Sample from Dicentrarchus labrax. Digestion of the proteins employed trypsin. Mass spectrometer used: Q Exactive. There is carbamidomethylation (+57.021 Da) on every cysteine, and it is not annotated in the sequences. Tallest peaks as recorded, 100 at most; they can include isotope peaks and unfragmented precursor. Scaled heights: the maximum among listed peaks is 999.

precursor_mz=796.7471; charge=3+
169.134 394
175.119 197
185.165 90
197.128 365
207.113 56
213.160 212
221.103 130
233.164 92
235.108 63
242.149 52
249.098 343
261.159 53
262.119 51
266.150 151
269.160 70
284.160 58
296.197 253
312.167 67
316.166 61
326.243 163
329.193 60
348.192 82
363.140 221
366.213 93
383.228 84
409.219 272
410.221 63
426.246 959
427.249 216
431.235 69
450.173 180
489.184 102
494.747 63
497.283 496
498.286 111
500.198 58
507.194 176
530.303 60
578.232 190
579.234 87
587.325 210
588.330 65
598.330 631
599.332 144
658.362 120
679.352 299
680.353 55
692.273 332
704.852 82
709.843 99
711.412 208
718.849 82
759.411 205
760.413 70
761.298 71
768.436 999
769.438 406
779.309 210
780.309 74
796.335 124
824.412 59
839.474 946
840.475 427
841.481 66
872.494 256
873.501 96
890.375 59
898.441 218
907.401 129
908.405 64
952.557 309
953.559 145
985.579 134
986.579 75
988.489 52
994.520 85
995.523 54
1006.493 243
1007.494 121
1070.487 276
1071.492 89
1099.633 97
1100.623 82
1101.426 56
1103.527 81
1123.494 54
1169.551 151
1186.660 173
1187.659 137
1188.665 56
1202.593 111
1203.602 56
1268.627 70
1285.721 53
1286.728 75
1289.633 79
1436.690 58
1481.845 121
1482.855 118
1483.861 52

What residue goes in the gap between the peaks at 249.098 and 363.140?
Delta = 114.042; match: asparagine (N) (residue mass 114.043).

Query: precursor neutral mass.
2387.219 Da, the result of (m/z minus 1.00728) times 3.

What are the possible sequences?
[Gln->pyro-Glu]-QHNSGANSKPVVSFIAGLTAPPGR
Est. probability: 0.90

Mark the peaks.
internal PV-CO = 169.13, y1 = 175.12, internal PV = 197.13, internal SF-CO = 207.11, a2 = 221.10, internal FI-CO = 233.16, internal SF = 235.11, internal IAG = 242.15, b2 = 249.10, internal FI = 261.16, internal APP = 266.15, internal PVV = 296.20, y3-NH3 = 312.17, y3 = 329.19, internal SFI = 348.19, b3 = 363.14, internal PVVS = 383.23, y4-NH3 = 409.22, y4-NH3 iso1 = 410.22, y4 = 426.25, y4 iso1 = 427.25, b4 = 450.17, b5-H2O = 489.18, y5 = 497.28, y5 iso1 = 498.29, b5 = 507.19, b6 = 578.23, b6 iso1 = 579.23, y6 = 598.33, y6 iso1 = 599.33, b7 = 692.27, b14-H2O++ = 709.84, y7 = 711.41, b14++ = 718.85, b8-H2O = 761.30, y8 = 768.44, y8 iso1 = 769.44, b8 = 779.31, b8 iso1 = 780.31, y9 = 839.47, y9 iso1 = 840.48, y9 iso2 = 841.48, b9-NH3 = 890.38, b9 = 907.40, b9 iso1 = 908.41, y10 = 952.56, y10 iso1 = 953.56, y11 = 1099.63, b11 = 1103.53, y12 = 1186.66, y12 iso1 = 1187.66, y12 iso2 = 1188.67, b12 = 1202.59, b12 iso1 = 1203.60, y13 = 1285.72, y13 iso1 = 1286.73, b13 = 1289.63, b14 = 1436.69, y15 = 1481.85, y15 iso1 = 1482.86, y15 iso2 = 1483.86
Looks chimeric with: VIIVVGDGPGFYTTR (2+), giving b2 = 213.16, b3 = 326.24, y8 = 898.44, y10 = 1070.49, y11 = 1169.55, y12 = 1268.63